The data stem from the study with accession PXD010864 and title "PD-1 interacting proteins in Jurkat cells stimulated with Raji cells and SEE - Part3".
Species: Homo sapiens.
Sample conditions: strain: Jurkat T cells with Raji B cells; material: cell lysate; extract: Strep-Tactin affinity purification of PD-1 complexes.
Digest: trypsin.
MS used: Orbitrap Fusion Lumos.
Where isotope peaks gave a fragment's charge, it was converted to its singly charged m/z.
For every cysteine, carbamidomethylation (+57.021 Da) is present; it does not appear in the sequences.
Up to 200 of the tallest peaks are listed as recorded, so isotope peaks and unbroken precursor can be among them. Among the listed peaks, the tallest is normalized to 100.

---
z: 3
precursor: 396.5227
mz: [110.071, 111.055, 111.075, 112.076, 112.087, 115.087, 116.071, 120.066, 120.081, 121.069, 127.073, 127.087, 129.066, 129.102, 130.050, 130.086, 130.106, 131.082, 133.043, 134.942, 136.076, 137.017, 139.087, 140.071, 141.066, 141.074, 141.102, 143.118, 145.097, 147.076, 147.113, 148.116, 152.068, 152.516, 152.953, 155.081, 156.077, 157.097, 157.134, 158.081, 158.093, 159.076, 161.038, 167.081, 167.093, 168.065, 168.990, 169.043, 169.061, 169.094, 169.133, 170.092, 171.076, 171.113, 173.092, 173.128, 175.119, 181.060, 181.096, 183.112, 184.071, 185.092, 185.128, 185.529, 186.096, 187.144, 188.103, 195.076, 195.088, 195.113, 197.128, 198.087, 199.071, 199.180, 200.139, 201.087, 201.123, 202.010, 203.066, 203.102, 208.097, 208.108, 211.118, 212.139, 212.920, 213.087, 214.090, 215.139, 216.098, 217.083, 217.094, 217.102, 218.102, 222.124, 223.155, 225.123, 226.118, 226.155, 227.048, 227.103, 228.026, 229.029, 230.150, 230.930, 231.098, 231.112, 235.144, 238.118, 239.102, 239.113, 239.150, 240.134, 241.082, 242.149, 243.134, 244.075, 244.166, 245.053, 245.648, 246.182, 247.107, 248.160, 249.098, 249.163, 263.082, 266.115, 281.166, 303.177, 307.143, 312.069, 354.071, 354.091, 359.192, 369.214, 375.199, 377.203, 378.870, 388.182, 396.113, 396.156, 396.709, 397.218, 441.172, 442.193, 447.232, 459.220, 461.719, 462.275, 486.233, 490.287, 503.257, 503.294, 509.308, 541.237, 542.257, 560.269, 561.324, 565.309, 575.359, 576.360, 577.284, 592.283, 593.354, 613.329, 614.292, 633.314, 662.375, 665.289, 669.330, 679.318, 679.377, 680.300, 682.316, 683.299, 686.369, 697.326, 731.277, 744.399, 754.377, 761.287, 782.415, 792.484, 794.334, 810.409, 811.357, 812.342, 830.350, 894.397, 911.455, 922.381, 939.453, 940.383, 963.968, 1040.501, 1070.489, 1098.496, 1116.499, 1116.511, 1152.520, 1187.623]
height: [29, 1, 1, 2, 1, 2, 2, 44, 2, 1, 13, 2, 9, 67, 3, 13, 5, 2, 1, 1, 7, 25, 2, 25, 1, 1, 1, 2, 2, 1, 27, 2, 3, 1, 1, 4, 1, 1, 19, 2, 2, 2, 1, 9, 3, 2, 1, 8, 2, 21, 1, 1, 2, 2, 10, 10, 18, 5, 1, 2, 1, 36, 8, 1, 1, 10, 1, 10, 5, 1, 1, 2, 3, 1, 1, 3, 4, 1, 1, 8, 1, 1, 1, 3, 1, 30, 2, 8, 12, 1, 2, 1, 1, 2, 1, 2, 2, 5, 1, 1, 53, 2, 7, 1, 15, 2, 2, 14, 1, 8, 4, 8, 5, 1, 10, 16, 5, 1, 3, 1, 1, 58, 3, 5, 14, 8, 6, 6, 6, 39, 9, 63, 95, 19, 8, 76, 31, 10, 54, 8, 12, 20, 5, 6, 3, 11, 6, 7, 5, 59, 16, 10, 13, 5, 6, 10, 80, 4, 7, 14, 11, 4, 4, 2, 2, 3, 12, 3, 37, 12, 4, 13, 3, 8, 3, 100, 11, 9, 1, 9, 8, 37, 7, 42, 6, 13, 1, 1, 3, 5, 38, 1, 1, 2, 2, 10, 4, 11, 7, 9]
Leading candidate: KQSDTHLEET (almost certain)
Formula: C48H78N14O21
Backbone bonds with an ion: 6 of 9
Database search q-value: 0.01
Protein: Programmed cell death 1 ligand 1 (CD274, Q9NZQ7)
Location: 281-290
Species: Homo sapiens
Measured neutral mass: 1186.546 Da
Residues the ladder does not order: K1-D4
Assigned peaks: 120.066 [y1+], 459.220 [b4+], 560.269 [b5+], 697.326 [b6+], 810.409 [b7+], 939.453 [b8+], 231.098 [y2-H2O+], 239.150 [b2-H2O+], 240.134 [b2-NH3+], 120.081 [b2-H2O++], 442.193 [b4-NH3+], 542.257 [b5-H2O+], 679.318 [b6-H2O+], 680.300 [b6-NH3+], 461.719 [b8-NH3++], 669.330 [a6+], 782.415 [a7+], 911.455 [a8+], 110.071 [immonium H], 111.075 [immonium H 13C], 121.069 [y1+ 13C]